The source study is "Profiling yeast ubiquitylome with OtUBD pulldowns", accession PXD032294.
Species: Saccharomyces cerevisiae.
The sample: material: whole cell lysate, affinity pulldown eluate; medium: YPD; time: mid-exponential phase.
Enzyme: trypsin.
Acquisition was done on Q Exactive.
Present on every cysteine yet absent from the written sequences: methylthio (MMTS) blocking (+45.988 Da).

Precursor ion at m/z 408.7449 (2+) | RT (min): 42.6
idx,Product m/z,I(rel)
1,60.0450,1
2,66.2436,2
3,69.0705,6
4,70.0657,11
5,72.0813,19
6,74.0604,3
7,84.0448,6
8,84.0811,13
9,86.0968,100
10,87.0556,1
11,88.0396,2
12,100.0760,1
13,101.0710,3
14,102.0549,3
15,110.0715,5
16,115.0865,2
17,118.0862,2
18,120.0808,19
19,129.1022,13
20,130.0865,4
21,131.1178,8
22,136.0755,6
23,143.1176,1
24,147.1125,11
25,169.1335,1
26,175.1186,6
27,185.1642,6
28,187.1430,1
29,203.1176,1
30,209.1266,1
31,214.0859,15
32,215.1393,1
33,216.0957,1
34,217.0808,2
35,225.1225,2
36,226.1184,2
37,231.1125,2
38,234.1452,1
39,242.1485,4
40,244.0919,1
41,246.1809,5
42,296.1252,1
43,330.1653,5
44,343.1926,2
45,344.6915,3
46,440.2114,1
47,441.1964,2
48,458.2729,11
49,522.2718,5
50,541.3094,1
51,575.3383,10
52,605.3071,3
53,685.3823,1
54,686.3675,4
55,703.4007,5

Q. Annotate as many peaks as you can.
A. 147.1125 -> y1 +K | 246.1809 -> y2 +V | 575.3383 -> y5 +SEI | 703.4007 -> y6 +Q | 242.1485 -> b2 +IQ | 129.1022 -> y1-18 | 130.0865 -> y1-17 | 685.3823 -> y6-18 | 686.3675 -> y6-17 | 225.1225 -> b2-17 | 440.2114 -> b4-18 | 441.1964 -> b4-17 | 216.0957 -> internal QS | 217.0808 -> internal SE | 330.1653 -> internal SEI | 60.0450 -> Imm-S | 72.0813 -> Imm-V | 84.0448 -> Imm-E-18 | 84.0811 -> Imm-K-17 | 86.0968 -> Imm-L/I | 101.0710 -> Imm-Q | 102.0549 -> Imm-E

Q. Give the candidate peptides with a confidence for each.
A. IQSEIVK
Estimated probability: 85%
Alternative assignments: none of these (prob. 15%)

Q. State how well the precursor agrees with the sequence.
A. That is an error of 0.0 ppm, since the calculated m/z is 408.7449.

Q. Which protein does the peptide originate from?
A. AP-2 complex subunit alpha (APL3, P38065), residues 42 to 48.

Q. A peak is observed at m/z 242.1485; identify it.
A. m/z 242.1485 represents b2, namely the first 2 residues (IQ), charge 1+.